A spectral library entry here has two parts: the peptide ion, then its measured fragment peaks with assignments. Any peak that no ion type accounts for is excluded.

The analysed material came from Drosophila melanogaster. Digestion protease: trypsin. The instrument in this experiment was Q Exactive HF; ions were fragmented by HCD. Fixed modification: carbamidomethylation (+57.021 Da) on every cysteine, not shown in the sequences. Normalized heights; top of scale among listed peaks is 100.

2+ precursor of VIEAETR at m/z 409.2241
72.082 / 37 [imm(V)]
86.097 / 100 [imm(L/I)]
158.093 / 3 [y(1)-NH3]
175.119 / 17 [y(1)]
185.165 / 40 [a(2)]
213.160 / 7 [b(2)]
276.167 / 12 [y(2)]
405.211 / 13 [y(3)]
476.247 / 6 [y(4)]
605.286 / 21 [y(5)]
P(correct): 90%
Competing matches: VLEAETR (confidence 10%)

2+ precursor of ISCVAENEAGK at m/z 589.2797
84.045 / 4 [imm(E-H2O)]
84.081 / 23 [imm(K-NH3)]
86.097 / 100 [imm(L/I)]
102.055 / 4 [imm(E)]
129.103 / 25 [y(1)-H2O]
130.087 / 23 [y(1)-NH3]
133.043 / 33 [imm(C(cam))]
147.113 / 32 [y(1)]
173.129 / 29 [a(2)]
187.108 / 7 [y(2)-NH3]
201.124 / 22 [b(2)]
204.135 / 8 [y(2)]
232.111 / 36 [int. CV-CO]
244.093 / 4 [int. EN]
248.070 / 16 [int. SC]
260.105 / 8 [int. CV]
275.172 / 20 [y(3)]
343.143 / 29 [b(3)-H2O]
347.139 / 6 [int. SCV]
404.216 / 4 [y(4)]
444.174 / 4 [int. AENE]
518.256 / 18 [y(5)]
647.296 / 22 [y(6)]
718.335 / 88 [y(7)]
817.410 / 33 [y(8)]
977.434 / 17 [y(9)]
1064.474 / 23 [y(10)]
P(correct): 99%

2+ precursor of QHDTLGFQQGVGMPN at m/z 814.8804
120.081 / 4 [imm(F)]
133.061 / 5 [y(1)]
212.103 / 4 [y(2)-H2O]
213.087 / 12 [y(2)-NH3]
215.140 / 5 [int. TL]
230.114 / 100 [y(2)]
361.158 / 4 [y(3)]
465.174 / 5 [b(4)-NH3]
556.760 / 2 [b(10)(2+)]
595.285 / 2 [b(5)]
635.282 / 6 [b(6)-NH3]
652.299 / 2 [b(6)]
782.360 / 3 [b(7)-NH3]
799.371 / 3 [b(7)]
910.415 / 2 [b(8)-NH3]
927.437 / 2 [b(8)]
1038.468 / 2 [b(9)-NH3]
1095.487 / 4 [b(10)-NH3]
1194.560 / 3 [b(11)-NH3]
1211.570 / 2 [b(11)]
1250.590 / 3 [b(12)-H2O]
1251.595 / 6 [b(12)-NH3]
1268.614 / 2 [b(12)]
1381.644 / 2 [b(13)-H2O]
1382.636 / 2 [b(13)-NH3]
1399.641 / 7 [b(13)]
P(correct): 98%

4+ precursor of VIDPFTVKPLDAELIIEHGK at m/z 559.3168
185.165 / 100 [a(2)]
204.135 / 17 [y(2)]
213.160 / 24 [b(2)]
326.172 / 12 [int. IDP]
341.193 / 34 [y(3)]
360.156 / 13 [int. DPF]
452.224 / 6 [y(4)-H2O]
470.237 / 22 [y(4)]
526.250 / 11 [int. PLDAE]
583.321 / 66 [y(5)]
667.862 / 13 [y(12)(2+)]
696.406 / 47 [y(6)]
809.497 / 22 [y(7)]
938.529 / 12 [y(8)]
1124.592 / 15 [y(10)]
1334.725 / 24 [y(12)]
P(correct): 99%

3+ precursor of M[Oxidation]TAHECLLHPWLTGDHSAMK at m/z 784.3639
249.091 / 30 [b(2)]
256.145 / 38 [int. PW-CO]
278.152 / 24 [y(2)]
284.139 / 60 [int. PW]
320.125 / 12 [b(3)]
338.145 / 6 [int. AHE]
349.191 / 8 [y(3)]
397.223 / 15 [int. PWL]
436.224 / 23 [y(4)]
457.186 / 14 [b(4)]
555.249 / 27 [b(9)(2+)]
573.280 / 55 [y(5)]
586.232 / 14 [b(5)]
621.801 / 53 [y(11)(2+)]
670.318 / 20 [int. PWLTGD]
690.330 / 8 [y(12)(2+)]
745.331 / 31 [y(7)]
746.257 / 6 [b(6)]
763.032 / 15 [prec-CH4SO(3+)]
778.691 / 7 [prec-NH3(3+)]
846.379 / 65 [y(8)]
859.339 / 50 [b(7)]
883.433 / 6 [y(15)(2+)]
889.907 / 16 [b(15)(2+)]
908.431 / 44 [b(8)-CH4SO]
941.449 / 12 [y(9)-H2O]
944.431 / 20 [a(8)]
947.956 / 8 [y(16)(2+)]
954.420 / 14 [b(8)-H2O]
959.465 / 67 [y(9)]
972.428 / 90 [b(8)]
1045.492 / 25 [b(9)-CH4SO]
1081.494 / 26 [a(9)]
1109.492 / 38 [b(9)]
1145.548 / 38 [y(10)]
1224.577 / 18 [y(11)-H2O]
1242.598 / 100 [y(11)]
P(correct): 99%

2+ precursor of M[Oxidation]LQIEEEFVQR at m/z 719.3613
101.071 / 22 [imm(Q)]
120.081 / 12 [imm(F)]
175.119 / 20 [y(1)]
197.129 / 21 [b(2)-CH4SO]
214.154 / 11 [int. LQ-CO]
233.132 / 98 [a(2)]
242.150 / 19 [int. LQ]
261.127 / 35 [b(2)]
303.177 / 16 [y(2)]
325.187 / 25 [b(3)-CH4SO]
372.159 / 5 [b(3)-NH3]
389.185 / 66 [b(3)]
402.246 / 15 [y(3)]
549.314 / 29 [y(4)]
580.292 / 12 [y(9)-H2O(2+)]
678.354 / 28 [y(5)]
807.403 / 39 [y(6)]
918.427 / 12 [y(7)-H2O]
936.443 / 100 [y(7)]
1049.526 / 94 [y(8)]
1159.575 / 15 [y(9)-H2O]
1160.565 / 30 [y(9)-NH3]
1177.586 / 53 [y(9)]
P(correct): 90%